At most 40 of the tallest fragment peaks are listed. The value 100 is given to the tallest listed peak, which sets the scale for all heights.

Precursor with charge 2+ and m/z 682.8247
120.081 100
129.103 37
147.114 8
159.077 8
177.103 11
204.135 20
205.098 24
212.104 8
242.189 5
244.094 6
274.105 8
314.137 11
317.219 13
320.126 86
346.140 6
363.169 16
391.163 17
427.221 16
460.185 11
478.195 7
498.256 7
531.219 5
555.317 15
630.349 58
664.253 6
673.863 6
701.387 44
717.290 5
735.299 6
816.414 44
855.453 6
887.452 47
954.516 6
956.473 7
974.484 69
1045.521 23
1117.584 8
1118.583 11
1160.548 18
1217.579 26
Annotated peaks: 120.081: imm F, 159.077: int(AS), 177.103: a2+, 204.135: y2+, 205.098: b2+, 242.189: int(LK), 244.094: int(GDA), 274.105: int(DAS), 314.137: int(PSE), 317.219: y3+, 320.126: b3+, 363.169: a4+, 391.163: b4+, 427.221: int(PSEL), 460.185: b5-H2O+, 478.195: b5+, 531.219: b6-H2O+, 555.317: int(PSELK), 630.349: y6+, 701.387: y7+, 717.290: b8-H2O+, 735.299: b8+, 816.414: y8+, 887.452: y9+, 956.473: y10-H2O+, 974.484: y10+, 1045.521: y11+, 1160.548: y12+, 1217.579: y13+
Top candidate: FGDASADAPSELKG
P(correct): 99%
Modifications: none | Chemical formula: C58H89N15O23 | Explained intensity: 87%

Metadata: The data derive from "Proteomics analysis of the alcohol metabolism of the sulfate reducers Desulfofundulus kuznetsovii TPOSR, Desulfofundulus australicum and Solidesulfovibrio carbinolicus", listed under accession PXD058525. Sample conditions: material: cells; genotype: wild type; treatment: electron donor: methanol; dose: 20 mM; medium: sulfate basal medium with cobalt and vitamin B12; time: mid-exponential phase. Digestion enzyme: trypsin. Peptides were fragmented with HCD and the spectra were recorded on Orbitrap Exploris 480.